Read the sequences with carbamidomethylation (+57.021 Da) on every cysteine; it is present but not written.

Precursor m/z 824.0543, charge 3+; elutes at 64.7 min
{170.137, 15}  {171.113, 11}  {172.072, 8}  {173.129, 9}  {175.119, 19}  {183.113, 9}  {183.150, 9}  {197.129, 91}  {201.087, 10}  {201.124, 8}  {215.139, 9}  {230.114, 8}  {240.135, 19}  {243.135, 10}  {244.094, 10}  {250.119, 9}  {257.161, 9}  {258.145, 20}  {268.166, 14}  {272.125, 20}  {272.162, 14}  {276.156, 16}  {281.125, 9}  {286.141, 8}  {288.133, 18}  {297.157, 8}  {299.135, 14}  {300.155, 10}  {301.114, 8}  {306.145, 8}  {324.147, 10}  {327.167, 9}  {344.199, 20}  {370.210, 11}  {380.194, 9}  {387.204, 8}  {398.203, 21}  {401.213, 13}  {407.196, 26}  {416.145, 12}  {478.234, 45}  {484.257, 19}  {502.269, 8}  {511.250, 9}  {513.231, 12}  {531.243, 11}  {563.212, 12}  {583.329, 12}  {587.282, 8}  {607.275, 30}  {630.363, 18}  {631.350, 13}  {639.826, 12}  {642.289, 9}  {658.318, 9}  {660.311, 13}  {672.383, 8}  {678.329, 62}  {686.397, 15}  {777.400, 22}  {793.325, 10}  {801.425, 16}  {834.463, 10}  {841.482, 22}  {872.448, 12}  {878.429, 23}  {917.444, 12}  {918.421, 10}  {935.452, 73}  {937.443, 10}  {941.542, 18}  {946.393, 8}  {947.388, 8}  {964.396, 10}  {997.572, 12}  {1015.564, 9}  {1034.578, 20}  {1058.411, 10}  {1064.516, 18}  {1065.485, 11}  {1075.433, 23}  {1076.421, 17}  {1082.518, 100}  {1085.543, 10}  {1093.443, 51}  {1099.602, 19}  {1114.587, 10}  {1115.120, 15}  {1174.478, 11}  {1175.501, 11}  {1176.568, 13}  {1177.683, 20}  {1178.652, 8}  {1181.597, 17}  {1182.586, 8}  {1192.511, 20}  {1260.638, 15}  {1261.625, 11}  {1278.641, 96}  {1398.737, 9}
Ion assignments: 276.156 = y2 +EK, 407.196 = y3 +M, 478.234 = y4 +A, 607.275 = y5 +E, 878.429 = y8 +TVA, 935.452 = y9 +G, 1082.518 = y10 +F, 1181.597 = y11 +V, 1278.641 = y12 +P, 639.826 = y12++, 230.114 = b3 +AGT, 531.243 = b6 +SVD, 964.396 = b10, 1093.443 = b11 +E, 1192.511 = b12 +V, 258.145 = y2-H2O, 380.194 = y7-H2O++, 917.444 = y9-H2O, 918.421 = y9-NH3, 1064.516 = y10-H2O, 1065.485 = y10-NH3, 1260.638 = y12-H2O, 1261.625 = y12-NH3, 299.135 = b4-H2O, 398.203 = b5-H2O, 513.231 = b6-H2O, 946.393 = b10-H2O, 1075.433 = b11-H2O, 1076.421 = b11-NH3, 171.113 = int VA, 172.072 = int GN, 173.129 = int TV-CO, 183.113 = int TV-H2O, 197.129 = int VP, 201.087 = int AE, 201.124 = int TV, 244.094 = int NE, 272.125 = int AEA, 272.162 = int TVA, 288.133 = int FGT-H2O, 300.155 = int VAE, 301.114 = int GNE, 306.145 = int FGT, 344.199 = int PVF, 416.145 = int DGNE, 502.269 = int PVFGT, 947.388 = b10-H2O isotope
Best match: AGTSVDFDGNEVPVFGTVAEAMEK
Match confidence: 0.99
Next best: -
Chemical formula: C107H164N26O39S
Theoretical neutral mass: 2469.1370 Da
Precursor mass error: +1.7 ppm
Intensity explained: 59%
Backbone bonds with an ion: 13 of 23
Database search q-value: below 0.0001
Stretches of unproven order: A1-T3, S4-D6, F7-N10, T17-A19, E23-K24

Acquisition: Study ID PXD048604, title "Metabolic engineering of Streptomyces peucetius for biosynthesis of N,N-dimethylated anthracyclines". The biological source of the sample is Streptomyces peucetius subsp. caesius. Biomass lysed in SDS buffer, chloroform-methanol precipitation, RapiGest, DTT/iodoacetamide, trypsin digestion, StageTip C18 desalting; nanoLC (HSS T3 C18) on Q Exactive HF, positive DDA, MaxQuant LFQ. The proteins were cleaved with trypsin. Instrument: Q Exactive HF; fragmentation: HCD.